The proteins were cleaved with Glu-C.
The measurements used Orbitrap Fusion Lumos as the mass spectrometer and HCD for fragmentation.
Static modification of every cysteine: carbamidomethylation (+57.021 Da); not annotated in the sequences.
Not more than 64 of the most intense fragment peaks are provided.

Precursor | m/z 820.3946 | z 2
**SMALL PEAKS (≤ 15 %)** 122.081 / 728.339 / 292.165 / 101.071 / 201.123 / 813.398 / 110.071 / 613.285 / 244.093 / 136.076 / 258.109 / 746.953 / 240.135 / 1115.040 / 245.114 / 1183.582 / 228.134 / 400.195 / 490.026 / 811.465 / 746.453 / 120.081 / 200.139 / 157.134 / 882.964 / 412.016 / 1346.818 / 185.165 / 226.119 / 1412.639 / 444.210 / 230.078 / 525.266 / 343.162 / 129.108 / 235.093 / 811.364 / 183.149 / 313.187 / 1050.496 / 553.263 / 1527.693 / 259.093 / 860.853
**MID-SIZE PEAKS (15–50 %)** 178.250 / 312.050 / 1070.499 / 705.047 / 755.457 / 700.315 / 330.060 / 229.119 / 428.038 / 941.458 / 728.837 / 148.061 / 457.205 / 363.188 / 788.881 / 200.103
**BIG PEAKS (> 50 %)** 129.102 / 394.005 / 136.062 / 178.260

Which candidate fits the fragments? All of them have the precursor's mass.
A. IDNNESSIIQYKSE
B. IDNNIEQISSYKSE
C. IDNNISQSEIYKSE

(B)
b and y ion matches: 7 for A, 12 for B and 8 for C.

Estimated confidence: high, 99%
Peak assignments:
- y9, 1070.499
- y6, 700.315
- b2, 229.119
- y8, 941.458
- y1, 148.061
- b4, 457.205
- y3, 363.188
- imm. Q, 101.071
- a2, 201.123
- y7, 813.398
- y5, 613.285
- imm. Y, 136.076
- y10, 1183.582
- b3, 343.162
- y2, 235.093
- b5-NH3, 553.263